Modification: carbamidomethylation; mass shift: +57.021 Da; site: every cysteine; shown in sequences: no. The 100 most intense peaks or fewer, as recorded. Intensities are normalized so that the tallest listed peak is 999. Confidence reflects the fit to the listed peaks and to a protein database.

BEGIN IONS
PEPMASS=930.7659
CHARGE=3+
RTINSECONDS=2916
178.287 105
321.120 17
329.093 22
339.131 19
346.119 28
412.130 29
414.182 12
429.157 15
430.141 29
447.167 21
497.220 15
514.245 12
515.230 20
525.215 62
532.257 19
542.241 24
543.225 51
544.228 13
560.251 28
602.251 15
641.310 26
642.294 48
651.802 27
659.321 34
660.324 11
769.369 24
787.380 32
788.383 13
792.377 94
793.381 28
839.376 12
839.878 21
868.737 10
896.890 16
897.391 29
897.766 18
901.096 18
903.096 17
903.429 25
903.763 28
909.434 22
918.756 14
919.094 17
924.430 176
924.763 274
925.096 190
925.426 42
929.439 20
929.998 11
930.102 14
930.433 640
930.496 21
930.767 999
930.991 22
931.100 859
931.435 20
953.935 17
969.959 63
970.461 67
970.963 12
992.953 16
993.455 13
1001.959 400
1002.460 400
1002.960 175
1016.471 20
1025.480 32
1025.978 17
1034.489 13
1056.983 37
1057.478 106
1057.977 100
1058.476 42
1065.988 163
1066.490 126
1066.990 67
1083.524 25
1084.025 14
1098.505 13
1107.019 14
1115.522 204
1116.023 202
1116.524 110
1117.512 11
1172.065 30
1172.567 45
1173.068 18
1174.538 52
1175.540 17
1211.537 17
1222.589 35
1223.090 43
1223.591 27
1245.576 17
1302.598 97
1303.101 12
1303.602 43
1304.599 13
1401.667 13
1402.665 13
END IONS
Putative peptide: QGCTIVQPLDM(ox)EVGAGTSHPM(ox)TCLR
Reliability: 90%
PTMs: oxidation on M11 and oxidation on M21 | Elemental formula: C113H188N34O40S4 | Intensity explained: 36% | Backbone bonds with an ion: 8 of 24 | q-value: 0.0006 | Protein match: Glycine--tRNA ligase alpha subunit (glyQ, P67026) | Position in protein: 23-47 | Measured neutral mass: 2789.276 Da
Assigned peaks: y15 2+ (839.88), y16 2+ (897.39), y17 2+ (953.94), b3 (346.12), b4 (447.17), b5 (560.25), b6 (659.32), b7 (787.38), y4-NH3 (532.26), y19-H2O 2+ (1057.48), y20-H2O 2+ (1107.02), b3-NH3 (329.09), b4-H2O (429.16), b4-NH3 (430.14), b5-H2O (542.24), b5-NH3 (543.23), b6-H2O (641.31), b6-NH3 (642.29), b7-H2O (769.37), p-CH4SO 3+ (909.43), p 3+ (930.77), int PLDM(ox)E (602.25), b5-NH3 iso1 (544.23), b6 iso1 (660.32), b7 iso1 (788.38), p 3+ iso1 (931.10), p 3+ iso2 (931.44), y19-H2O 2+ iso1 (1057.98), y19-H2O 2+ iso2 (1058.48)

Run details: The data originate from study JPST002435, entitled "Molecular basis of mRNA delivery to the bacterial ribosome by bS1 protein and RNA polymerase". The biological material was derived from Escherichia coli. Recorded for this sample: fraction: peptide SEC fraction 7. The protein sample was treated with trypsin for digestion. The peptide ions were fragmented by HCD; the mass spectrometer was Orbitrap Fusion Lumos.